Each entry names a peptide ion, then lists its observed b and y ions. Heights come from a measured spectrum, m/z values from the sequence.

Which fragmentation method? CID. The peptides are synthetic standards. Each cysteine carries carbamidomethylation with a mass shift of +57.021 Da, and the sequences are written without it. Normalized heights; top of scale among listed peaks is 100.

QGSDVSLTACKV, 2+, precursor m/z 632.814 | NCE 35
246.181 / 17 (y2)
388.146 / 7 (b4)
406.212 / 27 (y3)
477.249 / 40 (y4)
487.215 / 10 (b5)
496.758 / 3 (y9++)
540.274 / 7 (y10++)
568.784 / 7 (y11++)
574.247 / 13 (b6)
578.297 / 70 (y5)
687.331 / 7 (b7)
691.381 / 23 (y6)
778.413 / 100 (y7)
788.378 / 7 (b8)
859.416 / 7 (b9)
877.481 / 13 (y8)
1019.446 / 10 (b10)
1079.540 / 7 (y10)

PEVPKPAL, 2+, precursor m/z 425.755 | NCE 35
132.102 / 1 (y1)
214.647 / 1 (y4++)
227.103 / 76 (b2)
300.192 / 21 (y3)
312.708 / 6 (y6++)
324.689 / 8 (b6++)
326.171 / 57 (b3)
360.208 / 24 (b7++)
525.340 / 100 (y5)
551.319 / 3 (b5)
624.408 / 63 (y6)
648.372 / 1 (b6)
719.409 / 4 (b7)
753.451 / 11 (y7)

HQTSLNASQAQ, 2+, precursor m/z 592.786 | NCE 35
218.114 / 29 (y2)
266.125 / 3 (b2)
284.148 / 2 (b5++)
346.172 / 11 (y3)
367.172 / 5 (b3)
376.688 / 3 (b7++)
420.204 / 4 (b8++)
433.204 / 53 (y4)
454.204 / 6 (b4)
484.233 / 18 (b9++)
504.241 / 18 (y5)
519.752 / 64 (b10++)
567.289 / 28 (b5)
618.284 / 23 (y6)
681.331 / 27 (b6)
731.368 / 4 (y7)
752.369 / 73 (b7)
818.400 / 9 (y8)
839.401 / 23 (b8)
919.448 / 2 (y9)
967.459 / 75 (b9)
1038.496 / 100 (b10)

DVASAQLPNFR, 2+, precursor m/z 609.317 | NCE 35
215.103 / 7 (b2)
286.140 / 7 (b3)
322.187 / 2 (y2)
373.172 / 6 (b4)
423.235 / 1 (y7++)
436.230 / 2 (y3)
444.209 / 7 (b5)
466.751 / 2 (y8++)
502.270 / 32 (y9++)
533.283 / 100 (y4)
572.267 / 16 (b6)
646.367 / 32 (y5)
685.352 / 57 (b7)
774.426 / 31 (y6)
782.404 / 1 (b8)
845.463 / 11 (y7)
932.495 / 15 (y8)
1003.532 / 9 (y9)
1043.516 / 2 (b10)

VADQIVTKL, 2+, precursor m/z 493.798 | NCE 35
171.113 / 8 (b2)
230.660 / 34 (y4++)
260.197 / 15 (y2)
286.140 / 5 (b3)
361.245 / 23 (y3)
408.745 / 2 (y7++)
414.198 / 8 (b4)
428.250 / 100 (b8++)
460.313 / 23 (y4)
527.282 / 32 (b5)
573.397 / 9 (y5)
626.351 / 48 (b6)
701.456 / 7 (y6)
727.398 / 24 (b7)
816.483 / 32 (y7)
855.493 / 28 (b8)
887.520 / 7 (y8)

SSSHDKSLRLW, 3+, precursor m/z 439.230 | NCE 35
175.071 / 12 (b2)
205.097 / 17 (y1)
237.645 / 1 (y3++)
294.187 / 2 (y4++)
318.181 / 3 (y2)
321.646 / 10 (b6++)
337.703 / 11 (y5++)
365.162 / 12 (b7++)
399.162 / 7 (b4)
401.750 / 25 (y6++)
421.704 / 100 (b8++)
459.264 / 11 (y7++)
474.282 / 14 (y3)
499.754 / 5 (b9++)
514.189 / 16 (b5)
527.793 / 33 (y8++)
556.296 / 35 (b10++)
571.309 / 81 (y9++)
587.366 / 14 (y4)
614.825 / 28 (y10++)
642.284 / 11 (b6)
674.398 / 22 (y5)
802.493 / 2 (y6)
917.520 / 2 (y7)